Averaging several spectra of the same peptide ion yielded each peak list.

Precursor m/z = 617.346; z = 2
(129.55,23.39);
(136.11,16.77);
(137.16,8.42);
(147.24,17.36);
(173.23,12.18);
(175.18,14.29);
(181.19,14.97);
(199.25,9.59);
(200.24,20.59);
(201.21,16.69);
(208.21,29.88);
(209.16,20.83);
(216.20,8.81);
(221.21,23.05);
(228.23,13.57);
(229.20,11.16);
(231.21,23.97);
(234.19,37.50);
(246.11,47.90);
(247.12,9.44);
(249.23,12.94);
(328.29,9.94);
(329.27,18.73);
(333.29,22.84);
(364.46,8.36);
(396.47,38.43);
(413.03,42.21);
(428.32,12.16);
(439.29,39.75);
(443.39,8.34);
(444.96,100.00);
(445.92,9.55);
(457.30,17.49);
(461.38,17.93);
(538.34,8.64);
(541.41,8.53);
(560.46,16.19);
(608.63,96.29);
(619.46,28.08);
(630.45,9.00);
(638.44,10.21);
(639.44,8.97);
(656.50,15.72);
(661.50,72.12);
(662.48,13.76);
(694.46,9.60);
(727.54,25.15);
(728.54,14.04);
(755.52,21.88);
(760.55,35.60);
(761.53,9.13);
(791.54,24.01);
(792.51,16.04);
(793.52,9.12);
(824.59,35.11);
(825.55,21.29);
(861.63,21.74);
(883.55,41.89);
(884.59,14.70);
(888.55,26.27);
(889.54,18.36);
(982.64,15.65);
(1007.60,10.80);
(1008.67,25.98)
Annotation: y1 147.24; y2 234.19; y3 333.29; y4 461.38; y5 560.46; y6 661.50; y7 760.55; y8 861.63; y9 1008.67; y2-H2O 216.20; y4-H2O 443.39; b2-H2O 208.21; b4-NH3 457.30; b6-H2O 656.50; b7-H2O 755.52; b8-H2O 883.55; b9-H2O 982.64; prec-H2O 2+ 608.63; y6 M+1 662.48; y7 M+1 761.53; b8-H2O M+1 884.59
Rank 1: QPFTVTVQVSK, 0.99
Chemical formula: C56H92N14O17
Calculated monoisotopic mass: 1232.6765 Da
Share of listed intensity explained: 39%
Bond coverage: 9 of 10

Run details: Organism of origin: Zea mays. Precursor fragmentation: HCD. MS2 resolution: low (0.5 m/z tolerance).